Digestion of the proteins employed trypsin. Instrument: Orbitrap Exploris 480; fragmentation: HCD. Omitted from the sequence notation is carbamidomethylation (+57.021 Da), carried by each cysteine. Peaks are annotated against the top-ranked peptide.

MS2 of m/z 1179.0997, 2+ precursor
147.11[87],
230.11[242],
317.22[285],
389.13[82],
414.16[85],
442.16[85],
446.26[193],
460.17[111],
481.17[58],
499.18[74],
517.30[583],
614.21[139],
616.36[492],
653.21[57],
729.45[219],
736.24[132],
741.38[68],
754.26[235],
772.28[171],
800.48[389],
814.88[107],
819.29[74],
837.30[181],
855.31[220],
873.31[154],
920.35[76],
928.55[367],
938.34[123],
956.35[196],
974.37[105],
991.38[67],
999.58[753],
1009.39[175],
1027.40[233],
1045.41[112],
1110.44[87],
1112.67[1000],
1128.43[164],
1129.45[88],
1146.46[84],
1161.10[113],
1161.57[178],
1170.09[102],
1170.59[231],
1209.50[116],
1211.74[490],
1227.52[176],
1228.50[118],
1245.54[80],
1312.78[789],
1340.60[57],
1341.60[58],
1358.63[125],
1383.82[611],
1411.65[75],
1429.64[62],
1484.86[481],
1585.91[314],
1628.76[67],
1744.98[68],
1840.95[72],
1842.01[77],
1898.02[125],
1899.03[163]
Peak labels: 147.11 (y1 +K) | 317.22 (y3 +GL) | 446.26 (y4 +E) | 517.30 (y5 +A) | 616.36 (y6 +V) | 729.45 (y7 +I) | 800.48 (y8 +A) | 928.55 (y9 +Q) | 999.58 (y10 +A) | 1112.67 (y11 +L) | 1211.74 (y12 +V) | 1312.78 (y13 +T) | 1383.82 (y14 +A) | 1484.86 (y15 +T) | 1585.91 (y16 +T) | 1898.02 (y20) | 389.13 (b4) | 460.17 (b5 +A) | 614.21 (b7 +GD(-18.01)) | 772.28 (b9 +GT) | 873.31 (b10 +T) | 974.37 (b11 +T) | 1045.41 (b12 +A) | 1146.46 (b13 +T) | 1245.54 (b14 +V) | 1358.63 (b15 +L) | 1429.64 (b16 +A) | 1628.76 (b18 +QA) | 442.16 (b5-H2O) | 499.18 (b6-H2O) | 653.21 (b8-H2O) | 754.26 (b9-H2O) | 855.31 (b10-H2O) | 956.35 (b11-H2O) | 1027.40 (b12-H2O) | 1128.43 (b13-H2O) | 1227.52 (b14-H2O) | 1340.60 (b15-H2O) | 1411.65 (b16-H2O) | 1170.09 (precursor-H2O(2+)) | 1170.59 (precursor-NH3(2+)) | 1341.60 (b15-H2O 13C) | 1899.03 (y20 13C)
Leading candidate: TGDDAGD(-18.01)GTTTATVLAQAIVAEGLK
How sure: favoured
Alternative assignments: TGDDAGDGT(-18.01)TTATVLAQAIVAEGLK - outside chance
Measured neutral mass: 2356.185 Da